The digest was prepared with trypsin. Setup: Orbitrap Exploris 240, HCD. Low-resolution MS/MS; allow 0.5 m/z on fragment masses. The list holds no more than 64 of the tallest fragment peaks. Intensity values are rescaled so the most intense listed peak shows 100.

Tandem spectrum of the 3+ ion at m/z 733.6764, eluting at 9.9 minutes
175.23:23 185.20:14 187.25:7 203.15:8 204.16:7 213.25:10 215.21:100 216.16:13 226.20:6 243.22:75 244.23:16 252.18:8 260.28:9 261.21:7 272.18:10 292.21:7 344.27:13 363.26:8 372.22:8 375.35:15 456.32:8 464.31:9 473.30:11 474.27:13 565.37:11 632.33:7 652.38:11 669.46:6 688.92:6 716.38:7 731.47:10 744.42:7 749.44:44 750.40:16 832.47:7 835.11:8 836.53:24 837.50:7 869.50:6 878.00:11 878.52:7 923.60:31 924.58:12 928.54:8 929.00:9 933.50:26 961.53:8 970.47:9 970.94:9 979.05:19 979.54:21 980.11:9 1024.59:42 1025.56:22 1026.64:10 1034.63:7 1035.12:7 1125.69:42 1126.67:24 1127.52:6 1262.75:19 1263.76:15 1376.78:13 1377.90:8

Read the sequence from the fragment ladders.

From precursor m/z 733.6764 and charge 3+, the neutral mass comes to 2198.007 Da.

y ions, from the C-terminus, starting at water plus a proton (19.018):
y1 175.23: +156.21 = R
y3 363.26: +188.03 = a gap (could be G + M, or S + T, in either order)
y4 464.31: +101.05 = T
y5 565.37: +101.06 = T
y6 652.38: +87.01 = S
y7 749.44: +97.06 = P
y8 836.53: +87.09 = S
y9 923.60: +87.07 = S
y10 1024.59: +100.99 = T
y11 1125.69: +101.10 = T
y12 1262.75: +137.06 = H
y13 1376.78: +114.03 = N
Step from the final y ion to the whole peptide (MH+): 822.23 = a gap of unknown composition

b ladder (N-terminus first), start = proton (1.007):
b2 243.22: +242.21 = a gap (could be E + L/I, or K/Q + N, in either order)
b3 344.27: +101.05 = T

Joining the ladders at b 344.27 and y 1376.78: 478.97 = a gap of unknown composition

The steps fix <242.21>T<478.97>NHTTSSPSTT<188.03>R, where a mass stands for residues that they leave open.

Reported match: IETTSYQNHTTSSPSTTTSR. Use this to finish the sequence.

242.21 Da is IE, whose residues add up to 242.127.
478.97 Da is TSYQ, whose residues add up to 479.202.
188.03 Da is TS, whose residues add up to 188.080.
The peptide's calculated mass is 2198.009 Da.

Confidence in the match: 0.99
Matched peaks: 215.21 (a(2)), 243.22 (b(2)), 749.44 (y(7)), 1125.69 (y(11)), 1024.59 (y(10)), 923.60 (y(9)), 1126.67 (y(11) M+1), 836.53 (y(8)), 175.23 (y(1)), 1025.56 (y(10) M+1), 1262.75 (y(12)), 979.05 (y(18)^2+), 750.40 (y(7) M+1), 1263.76 (y(12) M+1), 375.35 (y(7)^2+), 344.27 (b(3)), 1376.78 (y(13)), 924.58 (y(9) M+1), 565.37 (y(5)), 878.00 (y(16)^2+), 652.38 (y(6)), 731.47 (y(7)-H2O), 464.31 (y(4)), 1377.90 (y(13) M+1), 363.26 (y(3)), 928.54 (y(17)^2+), 837.50 (y(8) M+1), 1034.63 (y(19)-H2O^2+), 226.20 (b(2)-NH3), 688.92 (y(13)^2+)